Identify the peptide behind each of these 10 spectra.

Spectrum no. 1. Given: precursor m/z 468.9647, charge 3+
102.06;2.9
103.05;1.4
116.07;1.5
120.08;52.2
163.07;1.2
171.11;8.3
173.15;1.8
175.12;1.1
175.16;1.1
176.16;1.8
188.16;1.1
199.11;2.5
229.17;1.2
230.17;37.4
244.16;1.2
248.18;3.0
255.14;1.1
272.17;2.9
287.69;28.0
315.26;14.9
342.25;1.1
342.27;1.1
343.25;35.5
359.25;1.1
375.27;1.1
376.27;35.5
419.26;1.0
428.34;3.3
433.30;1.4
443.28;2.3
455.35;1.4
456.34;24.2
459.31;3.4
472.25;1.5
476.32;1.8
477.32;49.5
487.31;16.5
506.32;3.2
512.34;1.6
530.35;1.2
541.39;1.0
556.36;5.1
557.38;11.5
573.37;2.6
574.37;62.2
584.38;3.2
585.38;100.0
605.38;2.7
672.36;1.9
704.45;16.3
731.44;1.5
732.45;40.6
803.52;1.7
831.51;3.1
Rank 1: [TMT6plex]-IIEFVPTK[TMT6plex]
Certainty: high
Alternatives: n/a
Matched intensity: 89%
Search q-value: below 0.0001
Marked peaks: y1 = 376.27, y2 = 477.32, y3 = 574.37, y3^2 = 287.69, b1 = 343.25, b2 = 456.34, b3 = 585.38, b4 = 732.45, b5 = 831.51, y1-NH3 = 359.25, y2-H2O = 459.31, y3-H2O = 556.36, a1 = 315.26, a2 = 428.34, a3 = 557.38, a4 = 704.45, a5 = 803.52, int(PT-CO) = 171.11, int(PT) = 199.11, immonium E = 102.06, immonium F = 120.08, whole tag = 230.17

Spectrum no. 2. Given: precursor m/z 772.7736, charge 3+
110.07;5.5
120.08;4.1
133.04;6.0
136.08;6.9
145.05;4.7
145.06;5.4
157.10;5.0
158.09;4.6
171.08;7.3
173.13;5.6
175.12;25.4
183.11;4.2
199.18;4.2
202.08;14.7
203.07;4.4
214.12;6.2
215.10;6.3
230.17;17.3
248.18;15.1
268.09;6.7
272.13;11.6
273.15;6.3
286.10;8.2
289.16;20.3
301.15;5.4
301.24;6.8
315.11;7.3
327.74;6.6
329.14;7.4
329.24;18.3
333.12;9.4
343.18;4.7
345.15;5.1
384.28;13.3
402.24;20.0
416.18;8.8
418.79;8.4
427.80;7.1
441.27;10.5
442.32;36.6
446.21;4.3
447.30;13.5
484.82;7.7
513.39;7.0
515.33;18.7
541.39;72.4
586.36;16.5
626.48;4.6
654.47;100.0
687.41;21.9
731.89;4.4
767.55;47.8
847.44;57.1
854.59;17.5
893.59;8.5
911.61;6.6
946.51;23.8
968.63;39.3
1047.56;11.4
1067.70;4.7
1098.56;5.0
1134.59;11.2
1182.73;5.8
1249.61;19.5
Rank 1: [TMT6plex]-VLVLLSGGVDSTVC[Carbamidomethyl]TALLNR
Certainty: high
Alternatives: n/a
Matched intensity: 80%
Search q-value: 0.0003
Marked peaks: y1 = 175.12, y2 = 289.16, y3 = 402.24, y4 = 515.33, y5 = 586.36, y6 = 687.41, y7 = 847.44, y8 = 946.51, y9 = 1047.56, y10 = 1134.59, y11 = 1249.61, b1 = 329.24, b2 = 442.32, b3 = 541.39, b4 = 654.47, b5 = 767.55, b6 = 854.59, b7 = 911.61, b8 = 968.63, b9 = 1067.70, b10 = 1182.73, y1-NH3 = 158.09, y2-NH3 = 272.13, b7-H2O = 893.59, a1 = 301.24, a3 = 513.39, a4 = 626.48, int(SG) = 145.06, int(GV) = 157.10, int(SGG) = 202.08, int(DS) = 203.07, int(GGV) = 214.12, int(VD) = 215.10, int(SGGV) = 301.15, int(C[Carbamidomethyl]TA-H2O) = 315.11, int(C[Carbamidomethyl]TA) = 333.12, int(C[Carbamidomethyl]TAL) = 446.21, immonium C(cam) = 133.04, whole tag = 230.17

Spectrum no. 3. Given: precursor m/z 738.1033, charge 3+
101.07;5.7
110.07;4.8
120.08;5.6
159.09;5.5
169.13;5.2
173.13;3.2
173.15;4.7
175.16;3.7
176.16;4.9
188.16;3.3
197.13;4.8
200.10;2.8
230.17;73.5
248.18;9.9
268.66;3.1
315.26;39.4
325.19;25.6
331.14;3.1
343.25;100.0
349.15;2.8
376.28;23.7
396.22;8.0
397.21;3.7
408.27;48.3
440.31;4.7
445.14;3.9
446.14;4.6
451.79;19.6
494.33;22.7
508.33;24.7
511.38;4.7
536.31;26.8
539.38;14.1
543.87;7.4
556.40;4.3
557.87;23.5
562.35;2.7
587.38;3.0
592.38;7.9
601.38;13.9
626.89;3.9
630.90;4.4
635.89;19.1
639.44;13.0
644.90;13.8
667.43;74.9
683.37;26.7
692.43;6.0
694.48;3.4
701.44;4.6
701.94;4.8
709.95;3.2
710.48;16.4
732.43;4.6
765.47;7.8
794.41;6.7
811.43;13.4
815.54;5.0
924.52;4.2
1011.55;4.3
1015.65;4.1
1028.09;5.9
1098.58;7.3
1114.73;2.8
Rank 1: [TMT6plex]-LK[TMT6plex]DSLVSSLQFC[Carbamidomethyl]K[TMT6plex]
Certainty: high
Alternatives: n/a
Matched intensity: 65%
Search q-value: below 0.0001
Marked peaks: y1 = 376.28, y2 = 536.31, y2^2 = 268.66, y3 = 683.37, y4 = 811.43, y5 = 924.52, y6 = 1011.55, y7 = 1098.58, b1 = 343.25, b3 = 815.54, b3^2 = 408.27, b4^2 = 451.79, b5 = 1015.65, b5^2 = 508.33, b6 = 1114.73, b6^2 = 557.87, b7^2 = 601.38, b8^2 = 644.90, b9^2 = 701.44, b10^2 = 765.47, y4-NH3 = 794.41, b7-H2O^2 = 592.38, b8-H2O^2 = 635.89, b9-H2O^2 = 692.43, a1 = 315.26, precursor-NH3^3 = 732.43, immonium Q = 101.07, immonium F = 120.08, whole tag = 230.17, b9^2 M+1 = 701.94

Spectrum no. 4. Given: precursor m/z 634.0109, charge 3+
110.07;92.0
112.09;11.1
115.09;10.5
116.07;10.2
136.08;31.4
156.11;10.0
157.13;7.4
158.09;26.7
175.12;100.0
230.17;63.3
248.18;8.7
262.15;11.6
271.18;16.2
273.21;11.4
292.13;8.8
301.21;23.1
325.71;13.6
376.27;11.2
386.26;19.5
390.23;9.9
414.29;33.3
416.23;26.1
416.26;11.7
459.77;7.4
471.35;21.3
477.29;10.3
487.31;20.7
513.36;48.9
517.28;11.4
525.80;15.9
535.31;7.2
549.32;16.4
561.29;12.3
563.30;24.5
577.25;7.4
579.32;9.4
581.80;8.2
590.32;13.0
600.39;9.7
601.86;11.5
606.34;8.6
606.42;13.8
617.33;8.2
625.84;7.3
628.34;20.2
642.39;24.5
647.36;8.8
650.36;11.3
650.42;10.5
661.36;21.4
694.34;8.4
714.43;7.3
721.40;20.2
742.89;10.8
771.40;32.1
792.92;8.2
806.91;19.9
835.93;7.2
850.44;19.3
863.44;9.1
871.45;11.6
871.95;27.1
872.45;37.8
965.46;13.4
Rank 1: [TMT6plex]-ALVHERDEAAYGALR
Certainty: high
Alternatives: n/a
Matched intensity: 66%
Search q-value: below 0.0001
Marked peaks: y1 = 175.12, y4 = 416.26, y5 = 579.32, y6 = 650.36, y7 = 721.40, y8 = 850.44, y9 = 965.46, y10^2 = 561.29, y12^2 = 694.34, b1 = 301.21, b2 = 414.29, b3 = 513.36, b4 = 650.42, b4^2 = 325.71, b5^2 = 390.23, b7^2 = 525.80, b8^2 = 590.32, b9^2 = 625.84, b10^2 = 661.36, b11^2 = 742.89, b12^2 = 771.40, b13^2 = 806.91, y1-NH3 = 158.09, y2-NH3 = 271.18, b6-NH3^2 = 459.77, b7-NH3^2 = 517.28, b8-NH3^2 = 581.80, b9-NH3^2 = 617.33, a1 = 273.21, precursor-NH3^3 = 628.34, int(AYG) = 292.13, immonium H = 110.07, immonium R-NH3 = 112.09, immonium Y = 136.08, whole tag = 230.17

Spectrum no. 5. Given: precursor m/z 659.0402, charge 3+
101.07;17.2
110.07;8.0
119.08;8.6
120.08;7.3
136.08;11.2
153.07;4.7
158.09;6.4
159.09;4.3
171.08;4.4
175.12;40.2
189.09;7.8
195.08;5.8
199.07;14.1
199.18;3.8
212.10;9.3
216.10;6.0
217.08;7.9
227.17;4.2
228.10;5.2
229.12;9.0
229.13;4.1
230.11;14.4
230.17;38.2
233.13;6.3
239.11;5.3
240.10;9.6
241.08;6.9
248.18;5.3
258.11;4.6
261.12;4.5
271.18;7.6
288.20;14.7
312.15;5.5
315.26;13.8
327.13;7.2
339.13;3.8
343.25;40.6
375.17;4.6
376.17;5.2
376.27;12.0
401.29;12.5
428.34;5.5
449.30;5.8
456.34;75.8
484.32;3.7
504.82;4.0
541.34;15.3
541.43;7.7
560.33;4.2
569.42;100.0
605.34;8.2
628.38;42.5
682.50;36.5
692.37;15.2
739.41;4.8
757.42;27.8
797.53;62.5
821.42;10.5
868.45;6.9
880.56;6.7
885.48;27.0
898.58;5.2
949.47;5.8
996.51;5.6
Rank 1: [TMT6plex]-LLLLDTQQESGM[Oxidation]LLR
Certainty: high
Alternatives: n/a
Matched intensity: 81%
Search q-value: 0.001
Marked peaks: y1 = 175.12, y2 = 288.20, y3 = 401.29, y5 = 605.34, y6 = 692.37, y7 = 821.42, y8 = 949.47, b1 = 343.25, b2 = 456.34, b3 = 569.42, b4 = 682.50, b5 = 797.53, b6 = 898.58, y1-NH3 = 158.09, y2-NH3 = 271.18, y4-CH4SO = 484.32, y5-CH4SO = 541.34, y6-CH4SO = 628.38, y7-CH4SO = 757.42, y8-CH4SO = 885.48, b6-H2O = 880.56, a1 = 315.26, a2 = 428.34, a3 = 541.43, int(DT-CO) = 189.09, int(DT-H2O) = 199.07, int(LL-CO) = 199.18, int(TQ-H2O) = 212.10, int(DT) = 217.08, int(LL) = 227.17, int(LD) = 229.12, int(TQ) = 230.11, int(QE-H2O) = 240.10, int(QE) = 258.11, immonium Q = 101.07, whole tag = 230.17

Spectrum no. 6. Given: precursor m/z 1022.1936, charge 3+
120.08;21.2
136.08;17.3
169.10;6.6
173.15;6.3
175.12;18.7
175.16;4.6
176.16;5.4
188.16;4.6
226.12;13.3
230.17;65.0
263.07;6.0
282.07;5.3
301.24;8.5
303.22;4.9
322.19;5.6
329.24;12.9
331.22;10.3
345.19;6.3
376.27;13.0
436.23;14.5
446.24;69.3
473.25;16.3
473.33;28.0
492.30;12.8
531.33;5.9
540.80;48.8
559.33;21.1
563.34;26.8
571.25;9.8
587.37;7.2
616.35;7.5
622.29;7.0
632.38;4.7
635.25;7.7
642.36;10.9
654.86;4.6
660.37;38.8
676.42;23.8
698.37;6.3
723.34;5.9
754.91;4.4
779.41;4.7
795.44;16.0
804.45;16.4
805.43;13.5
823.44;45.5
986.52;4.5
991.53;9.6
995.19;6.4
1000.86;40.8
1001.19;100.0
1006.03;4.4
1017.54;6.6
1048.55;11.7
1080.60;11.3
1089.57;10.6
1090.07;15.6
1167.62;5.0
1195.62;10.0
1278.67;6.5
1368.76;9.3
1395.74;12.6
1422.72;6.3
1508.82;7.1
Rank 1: [TMT6plex]-TDITYPAGFM[Oxidation]DVISIDK[TMT6plex]TGENFR
Certainty: high
Alternatives: n/a
Matched intensity: 72%
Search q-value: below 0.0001
Marked peaks: y1 = 175.12, y2 = 322.19, y3 = 436.23, y5 = 622.29, y6 = 723.34, y7 = 1080.60, y7^2 = 540.80, y9^2 = 654.86, y10 = 1395.74, y10^2 = 698.37, y11 = 1508.82, y11^2 = 754.91, y12^2 = 804.45, b1 = 331.22, b2 = 446.24, b3 = 559.33, b4 = 660.37, b5 = 823.44, b7 = 991.53, b8 = 1048.55, b9 = 1195.62, y12-H2O^2 = 795.44, b4-H2O = 642.36, b5-H2O = 805.43, a1 = 303.22, a3 = 531.33, a4 = 632.38, a9 = 1167.62, precursor-CH4SO^3 = 1000.86, int(PA) = 169.10, int(PAG) = 226.12, int(M[Oxidation]D) = 263.07, int(PAGFM[Oxidation]D) = 635.25, immonium F = 120.08, immonium Y = 136.08, whole tag = 230.17, precursor-CH4SO^3 M+1 = 1001.19

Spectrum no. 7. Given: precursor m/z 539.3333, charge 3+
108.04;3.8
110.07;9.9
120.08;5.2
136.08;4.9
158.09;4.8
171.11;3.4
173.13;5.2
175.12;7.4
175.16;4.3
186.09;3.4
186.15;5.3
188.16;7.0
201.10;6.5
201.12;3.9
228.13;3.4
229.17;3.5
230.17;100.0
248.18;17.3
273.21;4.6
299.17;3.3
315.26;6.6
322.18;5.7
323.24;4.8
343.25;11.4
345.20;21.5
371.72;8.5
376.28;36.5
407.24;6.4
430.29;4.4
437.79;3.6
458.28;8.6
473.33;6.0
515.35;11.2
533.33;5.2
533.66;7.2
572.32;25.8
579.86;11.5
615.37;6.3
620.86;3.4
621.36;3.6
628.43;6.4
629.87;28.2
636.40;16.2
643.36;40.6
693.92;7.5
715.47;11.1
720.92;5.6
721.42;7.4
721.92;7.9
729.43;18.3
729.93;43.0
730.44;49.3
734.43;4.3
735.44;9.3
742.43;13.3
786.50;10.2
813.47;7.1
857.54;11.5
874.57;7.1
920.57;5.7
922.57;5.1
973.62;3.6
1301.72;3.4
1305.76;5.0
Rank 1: [TMT6plex]-DINAVAASLRK[TMT6plex]
Certainty: high
Alternatives: n/a
Matched intensity: 52%
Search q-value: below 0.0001
Marked peaks: y1 = 376.28, y3^2 = 323.24, y6 = 874.57, y6^2 = 437.79, y9^2 = 579.86, y10^2 = 636.40, b1 = 345.20, b2 = 458.28, b3 = 572.32, b4 = 643.36, b5 = 742.43, b6 = 813.47, b10^2 = 620.86, y2-NH3 = 515.35, y3-NH3 = 628.43, y4-NH3 = 715.47, y5-NH3 = 786.50, y6-NH3 = 857.54, a2 = 430.29, a4 = 615.37, precursor-H2O^3 = 533.33, int(INA) = 299.17, whole tag = 230.17, precursor-H2O^3 M+1 = 533.66, b10^2 M+1 = 621.36

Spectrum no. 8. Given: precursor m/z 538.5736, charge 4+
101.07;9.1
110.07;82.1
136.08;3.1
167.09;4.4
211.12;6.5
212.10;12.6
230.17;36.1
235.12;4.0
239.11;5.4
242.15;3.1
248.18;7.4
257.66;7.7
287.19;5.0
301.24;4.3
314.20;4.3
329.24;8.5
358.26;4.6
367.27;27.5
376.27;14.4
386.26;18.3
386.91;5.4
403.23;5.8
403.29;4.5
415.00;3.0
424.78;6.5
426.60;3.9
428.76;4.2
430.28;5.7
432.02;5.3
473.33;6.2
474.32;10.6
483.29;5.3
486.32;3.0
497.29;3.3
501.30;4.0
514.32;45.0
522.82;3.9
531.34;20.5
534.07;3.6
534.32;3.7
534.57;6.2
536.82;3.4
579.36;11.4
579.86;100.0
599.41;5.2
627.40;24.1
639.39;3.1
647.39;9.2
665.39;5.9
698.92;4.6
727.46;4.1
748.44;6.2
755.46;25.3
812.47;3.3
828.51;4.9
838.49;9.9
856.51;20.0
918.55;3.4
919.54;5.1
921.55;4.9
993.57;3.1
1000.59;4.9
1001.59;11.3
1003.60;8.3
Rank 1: [TMT6plex]-GVQLQTHPNVDK[TMT6plex]K[TMT6plex]
Certainty: high
Alternatives: n/a
Matched intensity: 77%
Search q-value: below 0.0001
Marked peaks: y1 = 376.27, y2^2 = 367.27, y3^2 = 424.78, y4^2 = 474.32, y5^2 = 531.34, y6^2 = 579.86, y6^3 = 386.91, y8^2 = 698.92, b1 = 287.19, b2 = 386.26, b3 = 514.32, b4 = 627.40, b5 = 755.46, b6 = 856.51, b7 = 993.57, b7^2 = 497.29, y5-NH3^2 = 522.82, y7-H2O^2 = 639.39, b6-H2O = 838.49, a2 = 358.26, a3 = 486.32, a4 = 599.41, a5 = 727.46, a6 = 828.51, precursor-H2O^4 = 534.07, precursor-NH3^4 = 534.32, int(TH-CO) = 211.12, int(PN) = 212.10, int(HP) = 235.12, int(TH) = 239.11, int(QL) = 242.15, immonium Q = 101.07, immonium H = 110.07, whole tag = 230.17, precursor-NH3^4 M+1 = 534.57

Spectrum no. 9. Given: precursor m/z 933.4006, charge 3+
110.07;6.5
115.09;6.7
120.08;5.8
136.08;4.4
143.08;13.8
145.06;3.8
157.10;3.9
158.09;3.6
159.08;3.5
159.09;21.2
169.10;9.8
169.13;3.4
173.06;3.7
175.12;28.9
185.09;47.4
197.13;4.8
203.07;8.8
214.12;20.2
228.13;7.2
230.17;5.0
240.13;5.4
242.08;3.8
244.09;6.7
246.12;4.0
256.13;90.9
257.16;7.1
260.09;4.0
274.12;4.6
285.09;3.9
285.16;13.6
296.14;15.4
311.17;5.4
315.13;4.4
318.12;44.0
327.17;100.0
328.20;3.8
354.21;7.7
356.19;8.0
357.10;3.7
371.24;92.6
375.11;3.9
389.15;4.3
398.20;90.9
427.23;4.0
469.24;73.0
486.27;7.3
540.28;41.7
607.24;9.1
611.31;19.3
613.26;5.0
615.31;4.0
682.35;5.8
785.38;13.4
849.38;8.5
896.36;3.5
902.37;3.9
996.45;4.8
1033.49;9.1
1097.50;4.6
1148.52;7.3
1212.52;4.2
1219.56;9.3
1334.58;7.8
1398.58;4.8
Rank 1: [Acetyl]-AAAAAAAAAAGDSDSWDADTFSM[Oxidation]EDPVR
Certainty: high
Alternatives: n/a
Matched intensity: 85%
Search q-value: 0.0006
Marked peaks: y1 = 175.12, y3 = 371.24, y4 = 486.27, y5 = 615.31, y7 = 849.38, y8 = 996.45, y9 = 1097.50, y10 = 1212.52, y12 = 1398.58, b2 = 185.09, b3 = 256.13, b4 = 327.17, b5 = 398.20, b6 = 469.24, b7 = 540.28, b8 = 611.31, b9 = 682.35, y1-NH3 = 158.09, y2-NH3 = 257.16, y3-NH3 = 354.21, y7-CH4SO = 785.38, y9-CH4SO = 1033.49, y10-CH4SO = 1148.52, y11-CH4SO = 1219.56, y12-CH4SO = 1334.58, a2 = 157.10, a3 = 228.13, int(AA-CO) = 115.09, int(AA) = 143.08, int(GD-CO) = 145.06, int(PV-CO) = 169.13, int(GD) = 173.06, int(PV) = 197.13, int(DS) = 203.07, int(AAA) = 214.12, int(GDS-H2O) = 242.08, int(AGD) = 244.09, int(SW-CO) = 246.12, int(GDS) = 260.09, int(SW) = 274.12, int(AAAA) = 285.16, int(AAGD) = 315.13, int(GDSD) = 375.11, int(DSW) = 389.15, immonium F = 120.08, immonium W = 159.09

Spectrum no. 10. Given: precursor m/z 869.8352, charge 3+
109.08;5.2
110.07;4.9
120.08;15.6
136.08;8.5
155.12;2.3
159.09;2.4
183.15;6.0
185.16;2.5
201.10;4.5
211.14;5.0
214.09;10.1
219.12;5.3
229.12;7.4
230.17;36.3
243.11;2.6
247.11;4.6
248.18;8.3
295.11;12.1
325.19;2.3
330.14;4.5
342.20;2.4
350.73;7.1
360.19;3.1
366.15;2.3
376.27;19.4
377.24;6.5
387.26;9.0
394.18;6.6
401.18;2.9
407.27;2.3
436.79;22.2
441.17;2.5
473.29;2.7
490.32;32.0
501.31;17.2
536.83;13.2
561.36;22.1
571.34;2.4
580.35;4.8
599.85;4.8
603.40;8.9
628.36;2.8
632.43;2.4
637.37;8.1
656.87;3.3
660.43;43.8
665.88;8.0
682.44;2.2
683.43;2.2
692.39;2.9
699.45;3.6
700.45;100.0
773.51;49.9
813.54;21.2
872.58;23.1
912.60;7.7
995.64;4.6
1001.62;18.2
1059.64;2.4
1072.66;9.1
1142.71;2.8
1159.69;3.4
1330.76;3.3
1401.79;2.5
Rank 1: [TMT6plex]-FLAVIVEASGGGAFM[Oxidation]VLPLNK[TMT6plex]
Certainty: high
Alternatives: n/a
Matched intensity: 76%
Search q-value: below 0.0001
Marked peaks: y1 = 376.27, y3 = 603.40, y4 = 700.45, y4^2 = 350.73, y5 = 813.54, y5^2 = 407.27, y6 = 912.60, y7 = 1059.64, b1 = 377.24, b2 = 490.32, b3 = 561.36, b4 = 660.43, b5 = 773.51, b6 = 872.58, b7 = 1001.62, b8 = 1072.66, b9 = 1159.69, b12 = 1330.76, b13 = 1401.79, y2-NH3 = 473.29, y4-H2O = 682.44, y4-NH3 = 683.43, y7-CH4SO = 995.64, y8-CH4SO = 1142.71, a4 = 632.43, int(LP-CO) = 183.15, int(LP) = 211.14, int(M[Oxidation]V-CO) = 219.12, int(VE) = 229.12, int(GGGA) = 243.11, int(M[Oxidation]V) = 247.11, int(FM[Oxidation]) = 295.11, int(PLN) = 325.19, int(IVE) = 342.20, int(M[Oxidation]VL) = 360.19, int(AFM[Oxidation]) = 366.15, int(FM[Oxidation]V) = 394.18, immonium F = 120.08, whole tag = 230.17

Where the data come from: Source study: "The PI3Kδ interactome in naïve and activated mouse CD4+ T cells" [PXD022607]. Species of origin: Mus musculus. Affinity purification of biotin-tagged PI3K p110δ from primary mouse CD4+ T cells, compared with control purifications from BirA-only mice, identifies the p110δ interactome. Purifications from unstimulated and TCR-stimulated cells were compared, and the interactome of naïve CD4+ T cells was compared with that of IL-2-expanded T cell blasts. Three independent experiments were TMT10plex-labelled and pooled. Sample conditions: material: CD4+ T cell blasts; extract: streptavidin affinity purification; mixed: p110δ-AviTag vs control pull-down, unstimulated vs TCR-stimulated. Protease: trypsin. The measurements used Q Exactive Plus as the mass spectrometer and HCD for fragmentation.